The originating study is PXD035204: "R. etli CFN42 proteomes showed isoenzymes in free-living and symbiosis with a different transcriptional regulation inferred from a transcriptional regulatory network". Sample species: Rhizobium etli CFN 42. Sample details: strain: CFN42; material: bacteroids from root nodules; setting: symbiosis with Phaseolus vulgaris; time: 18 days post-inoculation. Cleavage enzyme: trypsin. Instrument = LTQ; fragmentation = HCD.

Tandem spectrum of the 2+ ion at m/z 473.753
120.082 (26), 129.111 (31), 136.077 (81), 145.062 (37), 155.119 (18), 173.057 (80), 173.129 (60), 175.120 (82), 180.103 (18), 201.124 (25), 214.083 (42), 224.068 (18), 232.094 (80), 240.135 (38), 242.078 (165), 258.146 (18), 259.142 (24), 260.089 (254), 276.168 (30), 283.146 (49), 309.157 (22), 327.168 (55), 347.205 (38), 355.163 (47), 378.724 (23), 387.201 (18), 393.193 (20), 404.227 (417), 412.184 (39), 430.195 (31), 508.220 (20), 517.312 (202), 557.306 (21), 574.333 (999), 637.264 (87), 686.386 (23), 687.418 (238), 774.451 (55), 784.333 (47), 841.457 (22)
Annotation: 145.062 -> a2; 173.057 -> b2; 173.129 -> int. SL-CO; 175.120 -> y1; 201.124 -> int. SL; 232.094 -> a3; 240.135 -> int. GSL-H2O; 242.078 -> b3-H2O; 258.146 -> int. GSL; 259.142 -> y2-NH3; 260.089 -> b3; 276.168 -> y2; 347.205 -> y3; 355.163 -> b4-H2O; 378.724 -> y8-H2O++; 387.201 -> y4-NH3; 404.227 -> y4; 412.184 -> b5-H2O; 430.195 -> b5; 517.312 -> y5; 557.306 -> y6-NH3; 574.333 -> y6; 687.418 -> y7; 774.451 -> y8
Likeliest peptide: DGSLGLGATR [99%]
Elemental formula: C38H67N13O15; Calculated mass: 945.4880 Da; Backbone bonds with an ion: 8 of 9; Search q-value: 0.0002; Source protein: Phosphate transport system permease protein (pstC, Q2KCV7); Measured neutral mass: 945.491 Da; Order taken from the database: D1-G2